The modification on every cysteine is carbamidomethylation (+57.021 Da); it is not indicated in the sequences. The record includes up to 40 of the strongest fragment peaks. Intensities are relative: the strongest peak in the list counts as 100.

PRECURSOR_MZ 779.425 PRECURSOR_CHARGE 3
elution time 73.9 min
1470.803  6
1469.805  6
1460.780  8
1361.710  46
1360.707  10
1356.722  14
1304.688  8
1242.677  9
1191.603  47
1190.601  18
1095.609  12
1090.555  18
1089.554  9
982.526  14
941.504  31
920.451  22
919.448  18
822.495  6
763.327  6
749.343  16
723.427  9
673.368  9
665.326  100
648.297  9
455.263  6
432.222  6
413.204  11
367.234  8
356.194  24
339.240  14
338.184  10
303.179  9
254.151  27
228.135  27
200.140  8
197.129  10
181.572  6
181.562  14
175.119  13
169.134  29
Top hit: GK[Acetyl]QVPSVEINFLCVHK[Acetyl]QLR
Posterior probability: 90%
Lower-ranked matches: none
Theoretical neutral mass: 2335.2471 Da | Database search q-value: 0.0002 | Taxon: Saccharomyces cerevisiae | Measured neutral mass: 2335.253 Da | Order taken from the database: G1-K2, P5-E8, H15-L18
Assignments: 175.119 is y1 | 723.427 is y5 | 822.495 is y6 | 982.526 is y7 | 1095.609 is y8 | 1242.677 is y9 | 1356.722 is y10 | 1469.805 is y11 | 941.504 is y15(2+) | 228.135 is b2 | 356.194 is b3 | 455.263 is b4 | 338.184 is b3-H2O | 200.140 is a2 | 413.204 is PSVE internal | 1470.803 is y11 13C

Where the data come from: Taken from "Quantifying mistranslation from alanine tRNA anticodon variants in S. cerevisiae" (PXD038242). Species: Saccharomyces cerevisiae. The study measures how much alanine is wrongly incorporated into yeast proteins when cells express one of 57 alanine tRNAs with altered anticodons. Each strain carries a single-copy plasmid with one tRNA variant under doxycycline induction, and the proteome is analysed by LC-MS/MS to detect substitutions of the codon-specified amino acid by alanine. Conditions of this sample: material: cells; medium: medium lacking leucine and uracil. Proteins were cut into peptides with trypsin. How were the spectra acquired? On Orbitrap Eclipse, using HCD.